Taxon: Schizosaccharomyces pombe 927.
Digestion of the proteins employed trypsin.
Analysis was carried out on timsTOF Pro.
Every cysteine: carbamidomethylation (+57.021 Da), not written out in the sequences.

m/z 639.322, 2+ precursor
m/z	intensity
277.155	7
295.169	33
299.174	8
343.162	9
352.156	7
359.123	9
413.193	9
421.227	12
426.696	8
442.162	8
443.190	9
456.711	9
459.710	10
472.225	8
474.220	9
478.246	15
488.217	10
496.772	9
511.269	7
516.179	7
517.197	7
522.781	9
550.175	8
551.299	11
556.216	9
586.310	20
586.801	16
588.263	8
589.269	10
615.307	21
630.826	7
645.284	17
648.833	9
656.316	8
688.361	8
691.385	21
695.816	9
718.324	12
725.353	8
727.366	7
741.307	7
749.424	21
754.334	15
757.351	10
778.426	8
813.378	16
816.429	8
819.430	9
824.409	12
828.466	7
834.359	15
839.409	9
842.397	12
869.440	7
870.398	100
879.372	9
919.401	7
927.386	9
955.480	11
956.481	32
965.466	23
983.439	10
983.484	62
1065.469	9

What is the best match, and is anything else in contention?
TKDEGGPAGGLYI
Match confidence: 99%

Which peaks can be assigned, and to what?
277.155	y2-18
295.169	y2
299.174	internal AGGL
343.162	b7^2+
359.123	internal DEGG
426.696	b10-18^2+
474.220	b4
588.263	b6
813.378	b9
842.397	a10
870.398	b10
965.466	b11-18
983.484	b11

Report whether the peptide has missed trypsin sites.
1: after K2.

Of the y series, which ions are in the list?
y2.

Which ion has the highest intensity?
m/z 870.398 is labelled b10, which refers to the first 10 residues (TKDEGGPAGG), charge 1+.

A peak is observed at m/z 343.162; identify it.
Ion b7^2+ is the peak at m/z 343.162: the first 7 residues (TKDEGGP), charge 2+.